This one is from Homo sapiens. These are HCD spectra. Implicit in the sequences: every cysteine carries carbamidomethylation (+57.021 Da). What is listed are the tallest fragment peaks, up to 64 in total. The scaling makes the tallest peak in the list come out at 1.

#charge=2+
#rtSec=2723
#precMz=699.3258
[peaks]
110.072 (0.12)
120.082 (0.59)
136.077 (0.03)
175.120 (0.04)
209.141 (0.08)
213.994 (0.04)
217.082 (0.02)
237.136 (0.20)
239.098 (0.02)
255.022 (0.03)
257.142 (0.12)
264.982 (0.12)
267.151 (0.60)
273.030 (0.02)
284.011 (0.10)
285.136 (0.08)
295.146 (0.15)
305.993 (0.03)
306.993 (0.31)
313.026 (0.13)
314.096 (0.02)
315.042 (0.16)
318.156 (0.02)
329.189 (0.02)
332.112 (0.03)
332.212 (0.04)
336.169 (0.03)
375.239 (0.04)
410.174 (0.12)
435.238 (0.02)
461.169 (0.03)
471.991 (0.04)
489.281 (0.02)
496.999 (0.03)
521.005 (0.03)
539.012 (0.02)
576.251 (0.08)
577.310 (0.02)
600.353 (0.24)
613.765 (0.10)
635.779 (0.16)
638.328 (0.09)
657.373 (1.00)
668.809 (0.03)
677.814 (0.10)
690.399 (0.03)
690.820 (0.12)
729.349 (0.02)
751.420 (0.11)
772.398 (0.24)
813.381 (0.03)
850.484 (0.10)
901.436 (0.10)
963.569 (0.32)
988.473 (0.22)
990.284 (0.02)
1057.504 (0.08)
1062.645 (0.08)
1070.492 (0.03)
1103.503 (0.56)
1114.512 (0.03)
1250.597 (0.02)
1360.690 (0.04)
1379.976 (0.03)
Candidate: FFDSEDPANSLR
P(correct): 99%
PTMs: none | Share of listed intensity explained: 52% | Bonds covered: 8 of 11 | Protein: Integral membrane protein 2A (ITM2A, O43736) | Protein positions: 91-102 | Organism: Homo sapiens | Neutral mass: 1396.637 Da | Order not shown by the fragments: P7-A8, S10-L11
Fragment ions: 120.082 = immonium F | 175.120 = y(1) | 217.082 = int. SE | 267.151 = a(2) | 295.146 = b(2) | 329.189 = y(6)++ | 332.112 = int. DSE | 375.239 = y(3) | 410.174 = b(3) | 489.281 = y(4) | 657.373 = y(6) | 690.820 = parent-NH3++ | 772.398 = y(7) | 901.436 = y(8) | 988.473 = y(9) | 1103.503 = y(10)